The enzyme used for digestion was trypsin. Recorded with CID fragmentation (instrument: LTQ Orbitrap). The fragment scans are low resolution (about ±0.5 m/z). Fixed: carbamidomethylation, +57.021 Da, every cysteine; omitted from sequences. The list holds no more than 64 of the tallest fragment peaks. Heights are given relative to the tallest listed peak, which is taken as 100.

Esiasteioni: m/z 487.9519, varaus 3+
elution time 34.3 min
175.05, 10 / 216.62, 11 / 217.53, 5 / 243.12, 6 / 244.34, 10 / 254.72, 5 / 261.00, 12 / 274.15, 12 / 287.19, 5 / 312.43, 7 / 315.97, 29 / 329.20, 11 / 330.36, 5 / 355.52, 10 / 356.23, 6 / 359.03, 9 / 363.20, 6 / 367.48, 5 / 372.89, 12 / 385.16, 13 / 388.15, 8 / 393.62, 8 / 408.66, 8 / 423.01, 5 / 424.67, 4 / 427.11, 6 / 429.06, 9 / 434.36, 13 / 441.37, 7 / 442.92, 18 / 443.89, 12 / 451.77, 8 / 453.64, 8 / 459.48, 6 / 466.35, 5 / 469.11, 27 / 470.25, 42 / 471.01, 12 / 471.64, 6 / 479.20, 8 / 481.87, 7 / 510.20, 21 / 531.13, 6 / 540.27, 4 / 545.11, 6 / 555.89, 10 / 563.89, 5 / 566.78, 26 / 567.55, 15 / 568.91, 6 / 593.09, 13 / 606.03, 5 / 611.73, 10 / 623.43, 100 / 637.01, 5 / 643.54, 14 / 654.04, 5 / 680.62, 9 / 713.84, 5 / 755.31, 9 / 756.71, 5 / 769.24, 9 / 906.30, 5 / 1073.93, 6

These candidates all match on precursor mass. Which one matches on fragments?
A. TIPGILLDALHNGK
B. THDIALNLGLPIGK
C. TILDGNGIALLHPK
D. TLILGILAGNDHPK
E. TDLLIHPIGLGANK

Select E (TDLLIHPIGLGANK).

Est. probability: 90%
Annotation: 216.62 [b_2]; 261.00 [y_2]; 385.16 [y_8++]; 442.92 [b_4]; 451.77 [b_8++]; 453.64 [y_9++]; 510.20 [y_10++]; 555.89 [b_5]; 566.78 [y_11++]; 623.43 [y_12++]; 680.62 [y_13++]; 769.24 [y_8]; 906.30 [y_9]